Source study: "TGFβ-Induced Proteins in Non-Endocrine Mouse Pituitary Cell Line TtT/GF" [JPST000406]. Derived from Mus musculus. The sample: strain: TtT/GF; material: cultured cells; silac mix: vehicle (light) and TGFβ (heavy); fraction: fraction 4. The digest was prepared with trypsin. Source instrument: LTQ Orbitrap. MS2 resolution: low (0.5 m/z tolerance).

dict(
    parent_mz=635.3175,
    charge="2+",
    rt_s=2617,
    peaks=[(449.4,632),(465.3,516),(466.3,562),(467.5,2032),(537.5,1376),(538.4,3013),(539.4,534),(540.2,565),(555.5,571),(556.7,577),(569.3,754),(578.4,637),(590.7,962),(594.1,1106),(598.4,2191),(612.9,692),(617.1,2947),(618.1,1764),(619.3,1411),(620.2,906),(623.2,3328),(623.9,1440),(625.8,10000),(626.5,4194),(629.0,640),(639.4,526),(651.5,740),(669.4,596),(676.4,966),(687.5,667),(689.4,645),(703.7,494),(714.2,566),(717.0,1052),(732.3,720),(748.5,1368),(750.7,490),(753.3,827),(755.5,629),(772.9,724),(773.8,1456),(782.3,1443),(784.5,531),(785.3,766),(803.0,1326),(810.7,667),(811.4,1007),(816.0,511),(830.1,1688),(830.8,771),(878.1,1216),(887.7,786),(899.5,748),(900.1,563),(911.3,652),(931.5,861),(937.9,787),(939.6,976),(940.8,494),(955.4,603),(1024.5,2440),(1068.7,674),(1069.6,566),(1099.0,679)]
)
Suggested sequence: ISEEC(+57.02)IAQWK(+6.02)
ID confidence: 99%
Modifications: carbamidomethylation on C5 and a heavy SILAC label on K10
Elemental formula: C49[13C]6H86N14O18S
Calculated mass: 1268.6167 Da
Matched intensity: 26%
Bond coverage: 4 of 9
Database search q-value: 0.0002
From protein: Tyrosine--tRNA ligase, cytoplasmic (Yars1, Q91WQ3)
Protein positions: 497-506
Precursor neutral mass: 1268.620 Da
Fragment assignments: y4 538.4, y5 +I 651.5, y6 +C(+57.02) 811.4, b5 619.3, b6 +I 732.3, b8 +AQ 931.5, y3-H2O 449.4, b7-H2O 785.3, parent-H2O++ 625.8, y4 13C 539.4